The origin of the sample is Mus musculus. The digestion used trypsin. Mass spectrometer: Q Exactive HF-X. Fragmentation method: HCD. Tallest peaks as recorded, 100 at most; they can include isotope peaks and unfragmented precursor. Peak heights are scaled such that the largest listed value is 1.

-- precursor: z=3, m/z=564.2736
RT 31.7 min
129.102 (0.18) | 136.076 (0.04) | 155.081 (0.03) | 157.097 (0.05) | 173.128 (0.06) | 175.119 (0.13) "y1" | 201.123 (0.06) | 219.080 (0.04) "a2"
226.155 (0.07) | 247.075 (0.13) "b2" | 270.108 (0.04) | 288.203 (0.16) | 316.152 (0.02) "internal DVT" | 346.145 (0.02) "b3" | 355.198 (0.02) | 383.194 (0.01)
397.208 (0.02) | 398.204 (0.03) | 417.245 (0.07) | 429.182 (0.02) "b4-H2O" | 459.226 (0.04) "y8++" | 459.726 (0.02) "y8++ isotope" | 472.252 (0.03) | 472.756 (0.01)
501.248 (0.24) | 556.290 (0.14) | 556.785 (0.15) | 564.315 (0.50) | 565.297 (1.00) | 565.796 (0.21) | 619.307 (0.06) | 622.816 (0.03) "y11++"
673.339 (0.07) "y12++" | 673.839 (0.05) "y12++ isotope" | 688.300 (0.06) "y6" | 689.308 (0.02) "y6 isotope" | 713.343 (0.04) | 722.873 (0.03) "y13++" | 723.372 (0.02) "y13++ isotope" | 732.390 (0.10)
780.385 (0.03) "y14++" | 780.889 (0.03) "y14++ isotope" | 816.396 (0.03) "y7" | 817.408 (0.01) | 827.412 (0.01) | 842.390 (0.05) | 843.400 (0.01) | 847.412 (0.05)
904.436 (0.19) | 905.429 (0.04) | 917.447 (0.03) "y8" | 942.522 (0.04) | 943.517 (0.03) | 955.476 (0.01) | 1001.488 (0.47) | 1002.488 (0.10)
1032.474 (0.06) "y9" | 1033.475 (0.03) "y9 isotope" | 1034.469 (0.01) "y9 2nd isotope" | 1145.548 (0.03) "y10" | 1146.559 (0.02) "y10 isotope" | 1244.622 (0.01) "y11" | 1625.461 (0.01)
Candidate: MDVTVIDTKDSSHSR
Estimated probability: 99%
Also possible: none in contention
Mods: none
Monoisotopic mass: 1689.7992 Da
Protein match: DNA endonuclease RBBP8 (Rbbp8, Q80YR6)
Residues: 666-680
Taxon: Mus musculus
Order not fixed by the main ion series: D10-S14